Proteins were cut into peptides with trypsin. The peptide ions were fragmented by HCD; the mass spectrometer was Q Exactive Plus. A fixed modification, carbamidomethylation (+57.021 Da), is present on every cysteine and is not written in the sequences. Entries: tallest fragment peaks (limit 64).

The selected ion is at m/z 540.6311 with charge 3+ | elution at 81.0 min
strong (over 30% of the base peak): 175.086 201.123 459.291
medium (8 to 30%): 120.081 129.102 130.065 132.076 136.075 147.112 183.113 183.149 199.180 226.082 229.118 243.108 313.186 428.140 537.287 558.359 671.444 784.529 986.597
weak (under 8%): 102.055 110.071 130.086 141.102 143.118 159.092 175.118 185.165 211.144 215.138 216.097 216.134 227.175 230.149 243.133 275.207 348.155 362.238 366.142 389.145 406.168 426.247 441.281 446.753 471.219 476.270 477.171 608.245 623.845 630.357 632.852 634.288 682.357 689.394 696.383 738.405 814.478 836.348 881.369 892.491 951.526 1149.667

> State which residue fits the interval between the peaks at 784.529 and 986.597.
Here the gap is 202.068, a match for tryptophan (W) with oxidation with its residue mass of 202.074.

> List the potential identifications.
  DLNQYW[Oxidation]IIVPSKK - strong

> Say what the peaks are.
129.102 y(1)-18 | 130.086 y(1)-17 | 136.075 imm(Y) | 147.112 y(1) | 159.092 imm(W) | 199.180 internal-II-28 | 201.123 a(2) | 216.134 internal-SK | 227.175 internal-II | 229.118 b(2) | 230.149 y(4)^2 | 243.108 internal-NQ | 275.207 y(2) | 313.186 internal-PSK | 362.238 y(3) | 366.142 internal-YW[Oxidation] | 406.168 internal-NQY | 441.281 y(4)-18 | 459.291 y(4) | 471.219 b(4) | 558.359 y(5) | 608.245 internal-NQYW[Oxidation] | 630.357 y(10)-18^2 | 634.288 b(5) | 671.444 y(6) | 696.383 y(11)^2 | 784.529 y(7) | 836.348 b(6) | 986.597 y(8) | 1149.667 y(9)

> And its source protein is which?
Ricin B lectin domain-containing protein (AXG93_4079s1000, A0A176VUP4), residues 325 to 337.

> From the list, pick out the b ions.
b2, b4, b5 and b6.